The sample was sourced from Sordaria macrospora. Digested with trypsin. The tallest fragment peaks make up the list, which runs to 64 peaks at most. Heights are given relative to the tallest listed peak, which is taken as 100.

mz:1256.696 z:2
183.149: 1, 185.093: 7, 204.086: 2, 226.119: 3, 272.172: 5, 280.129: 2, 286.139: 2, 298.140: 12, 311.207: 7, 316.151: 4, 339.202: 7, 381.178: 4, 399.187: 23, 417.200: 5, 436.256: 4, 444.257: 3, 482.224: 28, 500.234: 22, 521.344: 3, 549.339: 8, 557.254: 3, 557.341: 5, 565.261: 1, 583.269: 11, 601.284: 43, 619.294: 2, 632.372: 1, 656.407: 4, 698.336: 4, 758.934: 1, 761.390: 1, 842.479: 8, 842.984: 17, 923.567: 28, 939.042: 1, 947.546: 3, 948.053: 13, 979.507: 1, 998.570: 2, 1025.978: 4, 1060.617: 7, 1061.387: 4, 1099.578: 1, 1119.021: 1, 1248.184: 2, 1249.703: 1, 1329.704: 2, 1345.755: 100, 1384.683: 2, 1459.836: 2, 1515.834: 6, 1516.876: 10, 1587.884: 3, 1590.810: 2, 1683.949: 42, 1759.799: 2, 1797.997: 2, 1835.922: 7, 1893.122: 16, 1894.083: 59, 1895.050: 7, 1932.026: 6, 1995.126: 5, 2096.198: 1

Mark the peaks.
272.172 = y2 +PR; 444.257 = y4 +TA; 557.341 = y5 +I; 656.407 = y6 +V; 923.567 = y9 +PAV; 1060.617 = y10 +H; 1345.755 = y13 +PST; 1683.949 = y17; 842.479 = y17++; 1894.083 = y19 +PL; 947.546 = y19++; 1995.126 = y20 +T; 2096.198 = y21 +T; 316.151 = b3 +[Acetyl]-ATT; 417.200 = b4 +T; 619.294 = b6 +TT; 939.042 = y19-NH3++; 298.140 = b3-H2O; 399.187 = b4-H2O; 500.234 = b5-H2O; 601.284 = b6-H2O; 698.336 = b7-H2O; 979.507 = b10-H2O; 1248.184 = precursor-NH3++; 185.093 = int(PS); 226.119 = int(PAG); 286.139 = int(PST); 339.202 = int(LPAG); 436.256 = int(PLPAG); 549.339 = int(PLPAGI)

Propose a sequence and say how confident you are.
[Acetyl]-ATTTTTPLPAGIPSTHPAVVITAPR (firm, 99%)

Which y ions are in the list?
y2, y4, y5, y6, y9, y10, y13, y17, y19, y20 and y21.

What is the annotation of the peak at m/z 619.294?
m/z 619.294: b6, the first 6 residues (ATTTTT), charge 1+.

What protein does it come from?
Enoyl reductase (ER) domain-containing protein (SMACR_00250, A0A8S9A423), residues 2 to 26.